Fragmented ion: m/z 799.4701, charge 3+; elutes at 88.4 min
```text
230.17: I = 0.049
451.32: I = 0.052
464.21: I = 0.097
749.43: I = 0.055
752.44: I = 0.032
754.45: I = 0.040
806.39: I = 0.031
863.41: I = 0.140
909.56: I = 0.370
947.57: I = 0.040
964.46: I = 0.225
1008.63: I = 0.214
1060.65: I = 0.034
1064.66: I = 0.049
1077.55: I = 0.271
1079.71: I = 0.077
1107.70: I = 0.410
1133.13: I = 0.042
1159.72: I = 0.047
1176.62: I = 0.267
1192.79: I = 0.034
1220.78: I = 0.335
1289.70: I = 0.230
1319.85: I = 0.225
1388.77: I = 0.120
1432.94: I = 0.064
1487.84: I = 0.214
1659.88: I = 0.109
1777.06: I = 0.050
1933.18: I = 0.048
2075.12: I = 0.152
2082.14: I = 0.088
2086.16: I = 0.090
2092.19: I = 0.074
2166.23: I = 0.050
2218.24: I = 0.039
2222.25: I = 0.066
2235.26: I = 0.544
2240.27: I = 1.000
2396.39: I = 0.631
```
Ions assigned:
y5	464.21
y7	806.39
y8	863.41
b3	909.56
y9	964.46
b4	1008.63
y10	1077.55
a5	1079.71
b5	1107.70
y11	1176.62
a6	1192.79
b6	1220.78
y12	1289.70
b7	1319.85
y13	1388.77
b8	1432.94
y14	1487.84
y16	1659.88
b12	1933.18
precursor	2396.39
Peptide matches:
  [TMTpro]-K[TMTpro]GDVVIVLTGWRPGSGF | 0.99
Modifications: a TMTpro tag on the N-terminus and a TMTpro tag on K1
Elemental formula: C99[13C]14H180N24[15N]4O28
Mass error: +0.5 ppm
Order not shown by the fragments: G2-D3, W11-R12, P13-F17

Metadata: The biological source of the sample is Rattus norvegicus. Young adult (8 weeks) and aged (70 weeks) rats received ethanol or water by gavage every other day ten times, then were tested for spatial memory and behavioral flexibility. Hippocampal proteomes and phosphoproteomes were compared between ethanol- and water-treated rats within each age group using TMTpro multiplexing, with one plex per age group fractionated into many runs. The sample was digested using trypsin. Analysis was carried out on Q Exactive HF.